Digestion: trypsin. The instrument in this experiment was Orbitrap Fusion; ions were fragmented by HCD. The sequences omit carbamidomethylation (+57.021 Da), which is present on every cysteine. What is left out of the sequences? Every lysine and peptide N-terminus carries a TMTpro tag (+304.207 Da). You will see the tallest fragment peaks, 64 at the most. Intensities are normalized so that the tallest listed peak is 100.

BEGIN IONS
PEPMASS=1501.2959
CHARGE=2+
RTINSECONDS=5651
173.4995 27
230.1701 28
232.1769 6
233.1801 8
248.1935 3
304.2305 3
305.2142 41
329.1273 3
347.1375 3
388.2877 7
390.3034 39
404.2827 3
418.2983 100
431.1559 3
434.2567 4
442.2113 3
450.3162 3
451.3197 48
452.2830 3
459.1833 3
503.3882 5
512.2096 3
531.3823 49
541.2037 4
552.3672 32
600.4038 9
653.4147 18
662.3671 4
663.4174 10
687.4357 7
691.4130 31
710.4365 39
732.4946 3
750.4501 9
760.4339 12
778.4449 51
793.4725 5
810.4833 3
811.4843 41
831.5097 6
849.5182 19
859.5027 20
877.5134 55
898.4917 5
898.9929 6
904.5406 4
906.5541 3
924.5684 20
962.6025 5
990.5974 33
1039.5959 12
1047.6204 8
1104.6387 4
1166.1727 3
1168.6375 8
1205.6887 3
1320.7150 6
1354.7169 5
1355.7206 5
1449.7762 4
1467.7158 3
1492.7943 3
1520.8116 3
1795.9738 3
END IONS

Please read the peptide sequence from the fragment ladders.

The 2+ precursor at m/z 1501.2959 corresponds to a neutral mass of 3000.577 Da.

y-ion series, C-terminus onward, starting at 19.018 (water plus a proton):
y1 451.3197: +432.3019 = K(+304.21)
y2 552.3672: +101.0475 = T
y3 653.4147: +101.0475 = T
y4 710.4365: +57.0218 = G
y5 811.4843: +101.0478 = T
y6 924.5684: +113.0841 = L/I
y7 1039.5959: +115.0275 = D
y8 1168.6375: +129.0416 = E
y9 1354.7169: +186.0794 = W
MH+ - last y ion: 1646.87 = an open gap

The b series goes from the N-terminus, and its starting value is a proton (1.007):
b1 418.2983: +417.2910 = L/I with the terminal +304.21
b2 531.3823: +113.0840 = L/I
b3 691.4130: +160.0307 = C(+57.02)
b4 778.4449: +87.0319 = S
b5 877.5134: +99.0685 = V
b6 990.5974: +113.0840 = L/I
b7 1047.6204: +57.0230 = G
b8 1104.6387: +57.0183 = G
b9 1205.6887: +101.0500 = T
b10 1320.7150: +115.0263 = D

Given the precursor mass, the b ion at 1320.7150 and the y ion at 1354.7169 break bonds that are 327.16 apart: an open gap

That gives LLCSVLGGTD[gap 327.16]WEDLTGTTK; these steps do not settle the rest. I and L are not distinguished.

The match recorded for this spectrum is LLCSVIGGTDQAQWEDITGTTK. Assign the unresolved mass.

- QAQ: calculated 327.154, observed 327.16
Peptide mass: 3000.572 Da (calculated).

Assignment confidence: almost certain
Peak labels: y1 (451.3197) | y2 (552.3672) | y3 (653.4147) | y4 (710.4365) | y5 (811.4843) | y6 (924.5684) | y7 (1039.5959) | y8 (1168.6375) | y9 (1354.7169) | b1 (418.2983) | b2 (531.3823) | b3 (691.4130) | b4 (778.4449) | b5 (877.5134) | b6 (990.5974) | b7 (1047.6204) | b8 (1104.6387) | b9 (1205.6887) | b10 (1320.7150) | y5-H2O (793.4725) | y6-H2O (906.5541) | b4-H2O (760.4339) | b5-H2O (859.5027) | a1 (390.3034) | a2 (503.3882) | a3 (663.4174) | a4 (750.4501) | a5 (849.5182) | a6 (962.6025) | internal CSV-H2O (329.1273) | internal CSV (347.1375) | internal WED (431.1559) | cleaved tag (305.2142) | y9 iso1 (1355.7206)